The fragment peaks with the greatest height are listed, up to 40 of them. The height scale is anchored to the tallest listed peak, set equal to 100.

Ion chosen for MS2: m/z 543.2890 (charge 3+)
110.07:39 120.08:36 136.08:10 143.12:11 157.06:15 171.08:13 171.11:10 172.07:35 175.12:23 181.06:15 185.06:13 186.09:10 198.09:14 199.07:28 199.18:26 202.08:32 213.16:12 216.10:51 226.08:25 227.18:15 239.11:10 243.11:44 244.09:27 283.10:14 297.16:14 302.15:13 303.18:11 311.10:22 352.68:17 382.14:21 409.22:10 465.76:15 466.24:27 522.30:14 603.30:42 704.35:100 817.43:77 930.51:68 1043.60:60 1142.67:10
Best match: NEGNAVLLITHYQR
Estimated probability: 99%
Modified residues: none | Calculated mass: 1626.8478 Da | Bond coverage: 10 of 13 | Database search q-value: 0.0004 | Order not fixed by the main ion series: N1-E2, G3-A5
Peak identities: immonium H 110.07 | immonium Y 136.08 | int(AV-CO) 143.12 | int(AV) 171.11 | int(GN) 172.07 | y1 175.12 | int(NA) 186.09 | int(LL-CO) 199.18 | int(VL) 213.16 | a2 216.10 | b2-H2O 226.08 | int(LL) 227.18 | int(TH) 239.11 | int(GNA) 243.11 | b2 244.09 | b3-H2O 283.10 | y4^2 302.15 | y2 303.18 | y5^2 352.68 | y6^2 409.22 | y7^2 465.76 | y3 466.24 | y8^2 522.30 | y4 603.30 | y5 704.35 | y6 817.43 | y7 930.51 | y8 1043.60 | y9 1142.67

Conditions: Taxonomy: Chryseobacterium sp. P567. Recorded for this sample: strain: WX1; material: cells; time: 24 h; medium: doxycycline degradation medium. Digestion was done with trypsin. Fragmentation was carried out by HCD, with Orbitrap Exploris 480 as the instrument.